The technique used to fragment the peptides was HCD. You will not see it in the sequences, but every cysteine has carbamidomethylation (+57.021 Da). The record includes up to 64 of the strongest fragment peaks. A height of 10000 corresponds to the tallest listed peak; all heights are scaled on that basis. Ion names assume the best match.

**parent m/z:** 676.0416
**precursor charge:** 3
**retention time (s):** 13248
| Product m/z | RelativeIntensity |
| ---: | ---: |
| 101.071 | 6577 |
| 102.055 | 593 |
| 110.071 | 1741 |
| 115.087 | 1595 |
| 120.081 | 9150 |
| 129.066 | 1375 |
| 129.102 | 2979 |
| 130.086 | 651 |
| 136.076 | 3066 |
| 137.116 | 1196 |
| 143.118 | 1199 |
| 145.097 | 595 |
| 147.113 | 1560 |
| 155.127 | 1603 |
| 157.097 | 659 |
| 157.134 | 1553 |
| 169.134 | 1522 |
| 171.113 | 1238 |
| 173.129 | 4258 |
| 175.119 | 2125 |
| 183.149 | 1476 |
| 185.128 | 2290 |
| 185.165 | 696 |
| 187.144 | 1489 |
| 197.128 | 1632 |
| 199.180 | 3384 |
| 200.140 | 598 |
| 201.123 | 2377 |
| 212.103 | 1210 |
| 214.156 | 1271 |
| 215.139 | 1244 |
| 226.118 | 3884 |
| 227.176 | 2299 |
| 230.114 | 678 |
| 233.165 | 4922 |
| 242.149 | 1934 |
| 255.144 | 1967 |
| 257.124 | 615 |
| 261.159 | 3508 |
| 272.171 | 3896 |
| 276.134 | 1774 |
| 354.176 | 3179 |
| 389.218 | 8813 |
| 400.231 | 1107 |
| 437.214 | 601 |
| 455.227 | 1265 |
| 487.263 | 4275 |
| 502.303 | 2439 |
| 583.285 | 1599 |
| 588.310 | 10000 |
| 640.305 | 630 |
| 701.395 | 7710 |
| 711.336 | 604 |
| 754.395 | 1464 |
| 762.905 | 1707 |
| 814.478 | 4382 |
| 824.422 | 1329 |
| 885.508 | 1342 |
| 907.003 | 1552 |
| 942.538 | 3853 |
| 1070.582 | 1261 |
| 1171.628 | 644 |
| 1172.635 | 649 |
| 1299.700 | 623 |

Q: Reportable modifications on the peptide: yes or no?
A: No, none to report.

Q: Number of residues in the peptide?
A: 18 amino acid residues.

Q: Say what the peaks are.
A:
y1 175.119
y2 272.171
y3 400.231
y4 487.263
y5 588.310
y6 701.395
y7 814.478
y8 885.508
y9 942.538
y12 1299.700
y14^2 762.905
b2 261.159
b3 389.218
b4 502.303
y2-17 255.144
y14-17^2 754.395
a2 233.165
int GA 129.066
int AL-28 157.134
int AL 185.128
int LT-28 187.144
int LT-18 197.128
int LL-28 199.180
int QT-18 212.103
int QL-28 214.156
int LT 215.139
int PQ 226.118
int LL 227.176
int QT 230.114
int QL 242.149
int QQ 257.124
int FQ 276.134
int PQQ 354.176
int PQQT 455.227
int PQQTQ 583.285
int PQQTQG 640.305
Q immonium 101.071
F immonium 120.081

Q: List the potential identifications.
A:
1) LFQLPQQTQGALLTSQPR, near certain, 99%

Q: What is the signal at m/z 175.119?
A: Ion: y1. m/z: 175.119. Corresponds to the last residue (R), charge 1+.

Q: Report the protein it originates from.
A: POU domain, class 2, transcription factor 2 (POU2F2, P09086), residues 144 to 161.

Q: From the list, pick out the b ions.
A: b2, b3 and b4.

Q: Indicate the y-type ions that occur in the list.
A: y1, y2, y3, y4, y5, y6, y7, y8, y9, y12 and y14.